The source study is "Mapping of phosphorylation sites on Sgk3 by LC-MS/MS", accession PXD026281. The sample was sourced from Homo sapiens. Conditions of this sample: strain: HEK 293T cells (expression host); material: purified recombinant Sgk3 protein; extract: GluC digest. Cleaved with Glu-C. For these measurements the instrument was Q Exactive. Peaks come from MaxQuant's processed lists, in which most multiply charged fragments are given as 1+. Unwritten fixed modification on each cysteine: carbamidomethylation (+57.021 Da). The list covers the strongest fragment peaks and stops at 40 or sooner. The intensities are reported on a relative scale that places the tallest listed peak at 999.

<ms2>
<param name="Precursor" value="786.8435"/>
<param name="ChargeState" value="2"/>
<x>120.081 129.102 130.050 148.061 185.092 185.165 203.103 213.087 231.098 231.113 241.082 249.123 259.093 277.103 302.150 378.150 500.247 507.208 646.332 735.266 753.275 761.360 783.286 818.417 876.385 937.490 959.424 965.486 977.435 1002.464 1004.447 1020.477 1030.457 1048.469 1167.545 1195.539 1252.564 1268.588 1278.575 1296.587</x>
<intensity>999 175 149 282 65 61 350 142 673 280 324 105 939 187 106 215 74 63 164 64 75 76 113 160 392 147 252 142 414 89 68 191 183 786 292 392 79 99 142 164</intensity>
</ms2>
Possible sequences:
  DDIRNFDTAFTEE, probability 99%
Precursor error: -1.0 ppm; Explained intensity: 81%; Bonds covered: 8 of 12; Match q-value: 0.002; Protein's organism: Homo sapiens; Specificity: one end was not made by the enzyme; Residues the ladder does not order: D1-R4, N5-F6
Labelled peaks: 120.081: immonium F, 259.093: y_2-H2O, 1048.469: b_9, 231.098: int TE, 977.435: b_8, 876.385: b_7, 1195.539: b_10, 203.103: int TE-CO, 1167.545: a_10, 148.061: y_1, 231.113: int FT-H2O, 959.424: b_8-H2O, 378.150: y_3, 1020.477: a_9, 277.103: y_2, 1030.457: b_9-H2O, 1296.587: b_11, 130.050: y_1-H2O, 1278.575: b_11-H2O, 213.087: int TE-H2O, 249.123: int FT, 1268.588: a_11, 761.360: b_6, 500.247: b_4, 507.208: y_4-H2O